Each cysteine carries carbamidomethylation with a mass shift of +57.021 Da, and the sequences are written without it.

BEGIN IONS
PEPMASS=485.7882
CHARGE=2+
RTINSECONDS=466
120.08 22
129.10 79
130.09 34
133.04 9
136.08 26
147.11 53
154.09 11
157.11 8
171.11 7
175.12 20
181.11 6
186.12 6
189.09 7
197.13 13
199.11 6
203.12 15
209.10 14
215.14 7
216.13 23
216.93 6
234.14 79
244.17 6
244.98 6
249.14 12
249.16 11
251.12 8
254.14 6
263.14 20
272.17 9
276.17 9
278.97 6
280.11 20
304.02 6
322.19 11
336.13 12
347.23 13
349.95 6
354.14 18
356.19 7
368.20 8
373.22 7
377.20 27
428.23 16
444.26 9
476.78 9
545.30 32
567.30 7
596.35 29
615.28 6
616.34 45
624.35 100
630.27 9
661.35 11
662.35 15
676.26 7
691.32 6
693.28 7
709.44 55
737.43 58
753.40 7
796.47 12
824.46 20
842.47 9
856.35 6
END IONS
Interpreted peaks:
147.11,y(1) +K
234.14,y(2) +S
347.23,y(3) +I
428.23,b(4)
263.14,b(5)++ +P
624.35,b(6) +V
737.43,b(7) +I
824.46,b(8) +S
129.10,y(1)-H2O
130.09,y(1)-NH3
216.13,y(2)-H2O
215.14,y(4)-NH3++
254.14,b(5)-H2O++
596.35,a(6)
709.44,a(7)
796.47,a(8)
476.78,precursor-H2O++
Peptide candidates: {"RPSSPVISK": "99%"}
PTMs: none
Chemical formula: C42H75N13O13
Error: +1.2 ppm
Explained intensity: 53%
Cleavages seen: 5 of 8
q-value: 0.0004
Protein: MAP7 domain-containing protein 2 (MAP7D2, Q96T17)
Position in protein: 287-295
Species: Homo sapiens
Neutral mass: 969.562 Da

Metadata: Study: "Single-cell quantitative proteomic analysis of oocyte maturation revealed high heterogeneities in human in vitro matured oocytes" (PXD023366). Organism: Homo sapiens. Conditions of this sample: material: oocyte (single cell); time: germinal vesicle stage; treatment: none (immature). Digestion: trypsin. Setup: Q Exactive HF, HCD.